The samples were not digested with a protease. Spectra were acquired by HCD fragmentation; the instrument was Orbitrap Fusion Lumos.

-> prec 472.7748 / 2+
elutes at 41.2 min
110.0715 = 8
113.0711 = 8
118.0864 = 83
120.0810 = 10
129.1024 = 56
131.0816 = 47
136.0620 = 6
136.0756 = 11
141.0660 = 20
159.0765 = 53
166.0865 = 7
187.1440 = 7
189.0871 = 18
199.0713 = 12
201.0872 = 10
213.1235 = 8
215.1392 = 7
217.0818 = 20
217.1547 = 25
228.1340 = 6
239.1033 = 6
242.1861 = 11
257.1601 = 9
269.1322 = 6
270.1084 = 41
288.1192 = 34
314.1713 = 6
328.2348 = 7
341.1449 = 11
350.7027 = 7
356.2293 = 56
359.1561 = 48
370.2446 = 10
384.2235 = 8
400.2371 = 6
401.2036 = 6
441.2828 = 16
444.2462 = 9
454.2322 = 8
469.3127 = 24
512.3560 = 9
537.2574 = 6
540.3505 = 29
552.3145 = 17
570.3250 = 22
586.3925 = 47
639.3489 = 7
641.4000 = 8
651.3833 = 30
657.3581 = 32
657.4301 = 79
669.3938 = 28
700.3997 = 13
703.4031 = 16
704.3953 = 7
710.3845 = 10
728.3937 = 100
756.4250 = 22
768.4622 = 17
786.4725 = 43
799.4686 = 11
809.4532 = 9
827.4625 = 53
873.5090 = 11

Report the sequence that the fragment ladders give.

The precursor m/z of 472.7748 at charge 2+ translates to a neutral mass of 943.535 Da.

Starting from water plus a proton (19.018), the y series reads from the C-terminus:
y1 118.0864: +99.0686 = V
y2 217.1547: +99.0683 = V
y? 586.3925: +369.2378 = residues not identified by this step
y? 657.4301: +71.0376 = A
y? 786.4725: +129.0424 = E
y? 873.5090: +87.0365 = S
What is left from the last y ion to MH+: 71.03 = A

b ladder (N-terminus first), start = proton (1.007):
b2 159.0765: +158.0692 = a gap (could be A + S, or G + T, in either order)
b3 288.1192: +129.0427 = E
b4 359.1561: +71.0369 = A
b? 657.3581: +298.2020 = residues not identified by this step
b? 728.3937: +71.0356 = A
b? 827.4625: +99.0688 = V
Step from the last b ion to MH+ less water: 99.07 = V

From these steps alone: ASEA(298.2020 Da)AVV.

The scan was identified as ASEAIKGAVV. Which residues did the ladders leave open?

Gap 298.2020 -> IKG (298.200)
Peptide mass: 943.534 Da (calculated).

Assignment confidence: 0.99
Fragment ions: 728.39: b8; 118.09: y1; 657.43: y7; 356.23: internal KGAV; 159.08: b2; 827.46: b9; 359.16: b4; 131.08: a2; 586.39: y6; 786.47: y8; 270.11: b3-H2O; 288.12: b3; 657.36: b7; 217.15: y2; 141.07: b2-H2O; 217.08: internal SE; 189.09: internal SE-CO; 768.46: y8-H2O; 700.40: a8; 199.07: internal SE-H2O; 341.14: b4-H2O; 799.47: a9; 873.51: y9; 242.19: internal IK; 370.24: internal AIKG; 201.09: internal EA; 710.38: b8-H2O; 257.16: internal KGA; 809.45: b9-H2O; 454.23: b5-H2O; 639.35: b7-H2O; 401.20: internal SEAI; 228.13: internal GAV; 314.17: internal EAI